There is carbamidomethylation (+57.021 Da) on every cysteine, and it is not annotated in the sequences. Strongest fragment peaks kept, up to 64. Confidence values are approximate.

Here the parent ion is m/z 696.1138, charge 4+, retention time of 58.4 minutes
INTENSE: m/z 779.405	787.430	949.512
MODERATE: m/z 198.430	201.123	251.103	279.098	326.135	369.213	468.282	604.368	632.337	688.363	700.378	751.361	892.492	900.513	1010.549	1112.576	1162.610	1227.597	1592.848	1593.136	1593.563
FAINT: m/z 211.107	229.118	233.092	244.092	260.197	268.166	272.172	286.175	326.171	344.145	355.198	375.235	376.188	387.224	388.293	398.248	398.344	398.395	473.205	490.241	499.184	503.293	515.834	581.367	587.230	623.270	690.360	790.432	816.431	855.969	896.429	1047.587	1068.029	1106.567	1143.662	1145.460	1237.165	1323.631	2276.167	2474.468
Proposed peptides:
1) TALTVLGGEDDPIDFARPPPDTDKLK (good)
Theoretical neutral mass: 2780.4232 Da | Precursor error: +1.0 ppm | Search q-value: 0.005 | Neutral mass: 2780.426 Da | Stretches of unproven order: T1-L3, V5-R17, P18-D21, T22-D23, L25-K26
Ions assigned: 260.197: y2; 388.293: y3; 604.368: y5; 1010.549: y9; 286.175: b3; 387.224: b4; 268.166: b3-18; 369.213: b4-18; 468.282: b5-18; 581.367: b6-18
Likely interfering peptide: YDYGIFEQSIR (2+, m/z 695.84): 279.098: b2; 375.235: y3; 499.184: b4; 503.293: y4; 632.337: y5; 779.405: y6; 892.492: y7; 949.512: y8; 1112.576: y9; 1227.597: y10

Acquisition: The sample was prepared from Schistosoma mansoni. The sample: material: esophageal fragment; time: adult, 45 days after mouse infection. The digest was prepared with trypsin.